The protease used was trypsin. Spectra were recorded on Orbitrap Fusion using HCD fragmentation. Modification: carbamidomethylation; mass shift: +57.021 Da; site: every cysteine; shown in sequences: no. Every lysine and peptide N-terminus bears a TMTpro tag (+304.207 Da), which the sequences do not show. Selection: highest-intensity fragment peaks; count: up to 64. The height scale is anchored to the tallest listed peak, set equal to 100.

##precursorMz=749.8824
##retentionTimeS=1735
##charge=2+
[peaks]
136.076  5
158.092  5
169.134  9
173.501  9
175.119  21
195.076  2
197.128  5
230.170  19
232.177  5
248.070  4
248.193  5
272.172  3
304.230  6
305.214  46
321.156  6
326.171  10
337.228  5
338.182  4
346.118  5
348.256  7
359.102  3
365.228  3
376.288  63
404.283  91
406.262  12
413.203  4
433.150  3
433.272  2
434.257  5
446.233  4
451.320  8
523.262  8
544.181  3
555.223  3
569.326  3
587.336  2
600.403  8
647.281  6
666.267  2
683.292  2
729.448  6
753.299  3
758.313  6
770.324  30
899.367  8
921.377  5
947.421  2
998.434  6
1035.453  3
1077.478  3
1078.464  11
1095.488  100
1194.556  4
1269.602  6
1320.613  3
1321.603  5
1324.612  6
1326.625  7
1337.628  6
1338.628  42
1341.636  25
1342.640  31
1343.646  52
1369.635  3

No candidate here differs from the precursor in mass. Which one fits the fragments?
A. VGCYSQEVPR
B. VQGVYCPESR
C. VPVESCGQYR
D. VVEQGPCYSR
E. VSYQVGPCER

Candidate C. b and y ions matched to peaks: 4 for A, 3 for B, 11 for C, 3 for D and 3 for E.

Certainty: secure
Assignments:
- 175.119: y1
- 338.182: y2
- 523.262: y4
- 683.292: y5
- 770.324: y6
- 899.367: y7
- 998.434: y8
- 1095.488: y9
- 404.283: b1
- 600.403: b3
- 729.448: b4
- 158.092: y1-NH3
- 321.156: y2-NH3
- 666.267: y5-NH3
- 753.299: y6-NH3
- 1077.478: y9-H2O
- 1078.464: y9-NH3
- 376.288: a1
- 169.134: int. PV-CO
- 197.128: int. PV
- 248.070: int. SC
- 326.171: int. PVE
- 346.118: int. CGQ
- 413.203: int. PVES
- 433.150: int. SCGQ
- 136.076: immonium Y
- 305.214: cleaved tag